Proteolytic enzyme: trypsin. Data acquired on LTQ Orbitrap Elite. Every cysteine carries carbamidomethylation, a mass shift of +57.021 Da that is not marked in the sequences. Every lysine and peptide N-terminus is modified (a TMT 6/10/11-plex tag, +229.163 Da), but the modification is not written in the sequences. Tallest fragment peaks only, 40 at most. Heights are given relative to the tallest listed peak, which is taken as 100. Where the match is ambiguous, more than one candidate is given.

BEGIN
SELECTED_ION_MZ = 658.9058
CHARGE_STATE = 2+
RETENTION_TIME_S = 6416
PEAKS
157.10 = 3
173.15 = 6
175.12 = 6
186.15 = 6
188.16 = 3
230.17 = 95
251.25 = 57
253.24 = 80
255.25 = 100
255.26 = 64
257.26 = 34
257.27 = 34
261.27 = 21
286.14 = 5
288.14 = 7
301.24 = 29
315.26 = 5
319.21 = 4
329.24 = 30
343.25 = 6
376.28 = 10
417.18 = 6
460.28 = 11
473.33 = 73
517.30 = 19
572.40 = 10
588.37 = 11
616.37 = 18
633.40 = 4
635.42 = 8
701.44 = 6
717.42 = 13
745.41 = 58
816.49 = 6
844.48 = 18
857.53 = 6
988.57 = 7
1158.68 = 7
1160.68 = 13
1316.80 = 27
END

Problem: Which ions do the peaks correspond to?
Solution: 376.28 y1, 473.33 y2, 572.40 y3, 701.44 y4, 857.53 y6, 988.57 y7, 329.24 b1, 460.28 b2, 517.30 b3, 616.37 b4, 745.41 b5, 844.48 b6, 301.24 a1, 588.37 a4, 717.42 a5, 816.49 a6, 1316.80 precursor, 286.14 int GVE, 288.14 int MGV, 417.18 int MGVE, 230.17 tag ion

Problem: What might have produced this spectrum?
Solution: VMGVEVPK (firm, 99%)

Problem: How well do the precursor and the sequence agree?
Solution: The computed m/z is 658.9042; the error is therefore +2.4 ppm.

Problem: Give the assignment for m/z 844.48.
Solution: The ion observed at m/z 844.48 is b6. It represents the first 6 residues (VMGVEV), charge 1+.

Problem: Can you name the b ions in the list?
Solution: b1, b2, b3, b4, b5 and b6.

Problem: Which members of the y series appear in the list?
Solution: y1, y2, y3, y4, y6 and y7.